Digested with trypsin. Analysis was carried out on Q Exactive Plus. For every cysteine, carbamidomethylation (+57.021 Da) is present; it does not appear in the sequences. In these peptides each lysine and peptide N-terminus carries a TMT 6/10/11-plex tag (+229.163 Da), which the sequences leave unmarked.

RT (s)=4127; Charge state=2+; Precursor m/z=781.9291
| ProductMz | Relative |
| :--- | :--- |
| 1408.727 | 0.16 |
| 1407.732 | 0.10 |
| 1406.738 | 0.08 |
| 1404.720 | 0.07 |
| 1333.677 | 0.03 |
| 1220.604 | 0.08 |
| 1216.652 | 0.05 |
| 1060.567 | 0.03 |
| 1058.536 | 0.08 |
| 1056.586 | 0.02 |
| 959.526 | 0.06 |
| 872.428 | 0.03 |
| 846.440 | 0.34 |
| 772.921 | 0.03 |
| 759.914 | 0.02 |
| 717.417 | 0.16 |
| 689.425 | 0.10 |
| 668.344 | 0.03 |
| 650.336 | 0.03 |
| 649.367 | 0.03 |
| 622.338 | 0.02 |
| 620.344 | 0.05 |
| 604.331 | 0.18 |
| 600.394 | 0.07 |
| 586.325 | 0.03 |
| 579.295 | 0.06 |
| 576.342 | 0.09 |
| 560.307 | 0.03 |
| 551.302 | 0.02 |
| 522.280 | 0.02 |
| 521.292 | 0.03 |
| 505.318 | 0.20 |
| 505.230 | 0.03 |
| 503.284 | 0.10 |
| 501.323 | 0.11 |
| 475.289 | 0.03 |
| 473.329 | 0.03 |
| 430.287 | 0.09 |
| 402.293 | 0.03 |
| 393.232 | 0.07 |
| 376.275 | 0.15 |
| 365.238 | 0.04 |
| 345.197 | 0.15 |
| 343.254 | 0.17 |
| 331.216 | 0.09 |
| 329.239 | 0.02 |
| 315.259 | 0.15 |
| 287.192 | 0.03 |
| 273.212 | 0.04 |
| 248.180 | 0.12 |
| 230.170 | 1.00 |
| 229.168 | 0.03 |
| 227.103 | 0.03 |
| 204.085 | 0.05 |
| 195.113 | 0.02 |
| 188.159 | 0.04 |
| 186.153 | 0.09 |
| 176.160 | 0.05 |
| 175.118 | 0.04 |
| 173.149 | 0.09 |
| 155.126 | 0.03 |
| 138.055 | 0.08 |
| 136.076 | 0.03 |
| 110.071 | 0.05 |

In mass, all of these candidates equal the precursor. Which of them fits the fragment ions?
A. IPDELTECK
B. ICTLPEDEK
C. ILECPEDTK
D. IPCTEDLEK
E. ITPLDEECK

Option B: ICTLPEDEK. b and y ions matched in the spectrum: 3 for A, 12 for B, 3 for C, 5 for D and 3 for E.

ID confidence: 99%
Annotated peaks: y1 376.275, y2 505.318, y3 620.344, y5 846.440, y6 959.526, y7 1060.567, y8 1220.604, b1 343.254, b2 503.284, b3 604.331, b4 717.417, b7 1058.536, y7-NH3^2+ 522.280, b3-H2O 586.325, a1 315.259, a2 475.289, a3 576.342, a4 689.425, p-H2O^2+ 772.921, cleaved tag 230.170